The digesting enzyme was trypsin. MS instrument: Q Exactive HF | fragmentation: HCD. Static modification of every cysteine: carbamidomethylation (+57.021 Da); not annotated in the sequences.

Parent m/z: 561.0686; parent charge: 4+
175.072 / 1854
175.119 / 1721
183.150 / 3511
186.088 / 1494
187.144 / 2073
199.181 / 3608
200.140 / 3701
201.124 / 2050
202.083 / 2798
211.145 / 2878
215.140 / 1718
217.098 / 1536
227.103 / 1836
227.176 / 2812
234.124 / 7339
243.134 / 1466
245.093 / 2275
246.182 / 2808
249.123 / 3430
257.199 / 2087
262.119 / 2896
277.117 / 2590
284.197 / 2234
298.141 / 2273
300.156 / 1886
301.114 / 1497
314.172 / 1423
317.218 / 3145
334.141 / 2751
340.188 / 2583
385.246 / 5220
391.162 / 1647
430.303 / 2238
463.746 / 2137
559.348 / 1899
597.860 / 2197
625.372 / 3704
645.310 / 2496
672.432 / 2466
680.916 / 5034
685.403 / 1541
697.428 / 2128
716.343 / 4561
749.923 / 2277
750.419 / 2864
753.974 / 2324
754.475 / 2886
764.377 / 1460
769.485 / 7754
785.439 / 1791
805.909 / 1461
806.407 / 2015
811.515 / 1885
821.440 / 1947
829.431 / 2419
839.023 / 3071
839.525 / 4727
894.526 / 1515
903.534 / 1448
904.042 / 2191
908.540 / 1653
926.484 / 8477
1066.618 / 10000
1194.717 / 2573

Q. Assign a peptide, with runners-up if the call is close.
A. SSNFEGLIAKKPEAPIEIAVK
Match confidence: 0.99
Competing matches: none

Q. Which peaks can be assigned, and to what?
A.
1066.62: y10
769.49: y7
385.25: y7^2+
839.53: y16^2+ isotope
317.22: y3
839.02: y16^2+
754.48: y14^2+ isotope
246.18: y2
334.14: int. FEG
340.19: int. PIE
1194.72: y11
672.43: y6
753.97: y14^2+
298.14: int. PEA
430.30: y4
284.20: int. GLI
597.86: y11^2+
697.43: y13^2+
559.35: y5
300.16: int. EGL
175.07: b2
391.16: int. NFE
314.17: int. EIA

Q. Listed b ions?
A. b2.